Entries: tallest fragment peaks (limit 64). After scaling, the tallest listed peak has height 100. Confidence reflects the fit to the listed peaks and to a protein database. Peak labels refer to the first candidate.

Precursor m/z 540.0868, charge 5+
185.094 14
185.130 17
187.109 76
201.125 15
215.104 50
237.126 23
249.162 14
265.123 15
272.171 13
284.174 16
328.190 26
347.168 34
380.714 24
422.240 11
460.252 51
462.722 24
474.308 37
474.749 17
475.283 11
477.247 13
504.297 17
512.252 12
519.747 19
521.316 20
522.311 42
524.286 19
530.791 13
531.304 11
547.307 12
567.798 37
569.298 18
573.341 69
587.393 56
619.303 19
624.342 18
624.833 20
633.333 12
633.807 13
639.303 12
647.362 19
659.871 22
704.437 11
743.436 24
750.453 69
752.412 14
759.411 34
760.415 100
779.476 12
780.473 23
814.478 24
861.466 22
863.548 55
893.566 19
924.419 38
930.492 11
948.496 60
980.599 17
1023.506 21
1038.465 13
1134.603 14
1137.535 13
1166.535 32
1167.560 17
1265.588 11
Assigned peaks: y2 (284.174), internal DVL (328.190), y6++ (380.714), y8++ (474.749), internal PEHL (477.247), y9++ (524.286), y10++ (567.798), y11++ (624.342), y12++ (659.871), y6 (760.415), y7 (861.466), y8-H2O (930.492), y8 (948.496), y10 (1134.603), b12 (1166.535), b13 (1265.588)
Best match: GANPGFHEAIGDVLALSVSTPEHLHK
Match probability: 0.90
Mods: none | Elemental formula: C120H186N34O37 | Calculated mass: 2695.3718 Da | Cleavages seen: 10 of 25 | Taxon: Homo sapiens | Neutral mass: 2695.398 Da

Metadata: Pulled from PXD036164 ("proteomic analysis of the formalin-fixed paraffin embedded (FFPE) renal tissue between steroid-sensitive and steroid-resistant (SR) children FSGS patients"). The origin of the sample is Homo sapiens. Conditions of this sample: material: kidney biopsy, formalin-fixed paraffin-embedded; clinical group: focal segmental glomerulosclerosis (children). Digest: trypsin. Instrument: Q Exactive HF, HCD.